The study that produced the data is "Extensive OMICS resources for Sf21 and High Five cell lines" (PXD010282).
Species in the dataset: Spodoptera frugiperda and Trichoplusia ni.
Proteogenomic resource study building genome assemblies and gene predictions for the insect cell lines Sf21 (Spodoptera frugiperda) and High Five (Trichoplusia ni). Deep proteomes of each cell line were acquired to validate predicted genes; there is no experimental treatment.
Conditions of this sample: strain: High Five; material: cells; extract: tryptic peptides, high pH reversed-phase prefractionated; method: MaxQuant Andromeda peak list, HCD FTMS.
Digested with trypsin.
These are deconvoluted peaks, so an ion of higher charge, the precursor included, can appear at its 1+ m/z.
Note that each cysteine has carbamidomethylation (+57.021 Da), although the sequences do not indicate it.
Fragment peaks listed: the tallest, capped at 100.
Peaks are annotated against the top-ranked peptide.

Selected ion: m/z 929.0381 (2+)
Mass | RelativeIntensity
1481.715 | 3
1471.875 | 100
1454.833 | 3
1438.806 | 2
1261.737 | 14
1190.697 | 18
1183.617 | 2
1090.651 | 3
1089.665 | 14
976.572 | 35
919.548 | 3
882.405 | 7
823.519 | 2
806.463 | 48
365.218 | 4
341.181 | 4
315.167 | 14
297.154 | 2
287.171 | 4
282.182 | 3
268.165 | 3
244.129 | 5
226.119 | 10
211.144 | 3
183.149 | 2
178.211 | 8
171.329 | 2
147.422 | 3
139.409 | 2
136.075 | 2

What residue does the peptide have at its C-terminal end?
Arginine, written R.

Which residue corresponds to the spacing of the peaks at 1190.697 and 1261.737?
The spacing comes out at 71.040. That corresponds to alanine (A), residue mass 71.037.

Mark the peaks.
806.463: y7
919.548: y8 +L
976.572: y9 +G
1190.697: y11 +TL
1261.737: y12 +A
1471.875: y14 +PL
244.129: b3 +ATA
315.167: b4 +A
226.119: b3-H2O
297.154: b4-H2O
287.171: a4
183.149: int PL-CO
211.144: int PL
268.165: int GLP
282.182: int APL

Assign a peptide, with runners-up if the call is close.
ATAAAPLATLGLPHNAVLR, probability 99%

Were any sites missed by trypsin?
Zero missed sites.